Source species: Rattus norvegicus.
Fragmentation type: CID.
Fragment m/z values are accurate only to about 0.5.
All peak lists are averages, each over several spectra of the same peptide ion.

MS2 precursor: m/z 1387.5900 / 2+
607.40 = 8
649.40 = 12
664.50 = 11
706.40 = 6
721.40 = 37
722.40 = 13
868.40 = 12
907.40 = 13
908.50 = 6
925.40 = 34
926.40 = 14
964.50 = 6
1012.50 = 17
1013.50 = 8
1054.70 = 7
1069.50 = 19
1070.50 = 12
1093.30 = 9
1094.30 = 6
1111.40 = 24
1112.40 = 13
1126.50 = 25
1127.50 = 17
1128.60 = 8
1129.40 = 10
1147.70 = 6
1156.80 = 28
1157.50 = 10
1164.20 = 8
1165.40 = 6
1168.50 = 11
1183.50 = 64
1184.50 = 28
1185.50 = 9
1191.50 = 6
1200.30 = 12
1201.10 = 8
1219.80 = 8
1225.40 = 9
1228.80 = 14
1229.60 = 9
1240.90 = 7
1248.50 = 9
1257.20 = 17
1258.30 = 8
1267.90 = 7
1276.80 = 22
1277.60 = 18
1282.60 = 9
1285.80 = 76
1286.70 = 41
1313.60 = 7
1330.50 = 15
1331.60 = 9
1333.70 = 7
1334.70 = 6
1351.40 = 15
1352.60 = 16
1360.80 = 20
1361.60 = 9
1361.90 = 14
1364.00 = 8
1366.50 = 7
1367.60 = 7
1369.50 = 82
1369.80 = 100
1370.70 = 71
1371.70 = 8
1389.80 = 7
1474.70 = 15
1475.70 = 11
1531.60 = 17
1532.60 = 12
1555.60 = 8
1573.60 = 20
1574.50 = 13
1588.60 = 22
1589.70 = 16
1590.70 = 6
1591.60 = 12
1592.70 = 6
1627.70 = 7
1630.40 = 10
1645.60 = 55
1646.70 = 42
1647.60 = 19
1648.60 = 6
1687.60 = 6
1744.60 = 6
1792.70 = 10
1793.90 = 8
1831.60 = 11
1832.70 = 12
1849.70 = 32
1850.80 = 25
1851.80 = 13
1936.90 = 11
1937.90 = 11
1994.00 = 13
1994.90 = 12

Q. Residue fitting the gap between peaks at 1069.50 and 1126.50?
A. The step is 57.00; glycine (G) has residue mass 57.02 and matches it.

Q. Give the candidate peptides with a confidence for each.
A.
1. GFGGGSGFGGGSGFGGGSGFGGGSGFGGGGFGGGR [99%]

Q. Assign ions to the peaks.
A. 1369.50 is b18-H2O, 1285.80 is y33(2+), 1183.50 is y15, 1645.60 is y21, 1646.70 is y21 iso1, 721.40 is y9, 925.40 is y11 or b12, 1849.70 is y23 or b24, 1184.50 is y15 iso1, 1126.50 is y14, 1111.40 is b14-H2O, 1588.60 is y20, 1573.60 is b20-H2O, 1069.50 is y13, 1531.60 is y19, 1127.50 is y14 iso1, 1257.20 is y32(2+), 1012.50 is y12, 1589.70 is y20 iso1, 1330.50 is y16, 1474.70 is y18, 907.40 is y11-H2O or b12-H2O, 1574.50 is b20-H2O iso1, 722.40 is y9 iso1, 1112.40 is b14-H2O iso1, 1532.60 is y19 iso1, 868.40 is y10, 1070.50 is y13 iso1, 1591.60 is b20, 1936.90 is y24, 1168.50 is b15-H2O, 1937.90 is y24 iso1, 1475.70 is y18 iso1, 1792.70 is y22, 1129.40 is b14, 1331.60 is y16 iso1, 1225.40 is b16-H2O, 1013.50 is y12 iso1, 607.40 is y7, 1054.70 is y27(2+), 1313.60 is y16-NH3, 1627.70 is y21-H2O, 706.40 is b9-H2O, 1592.70 is b20 iso1, 1744.60 is b23-H2O, 964.50 is b13-H2O, 1687.60 is b22-H2O

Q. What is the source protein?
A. Keratin, type II cytoskeletal 2 epidermal (Krt2, Q6IG02), residues 116 to 150.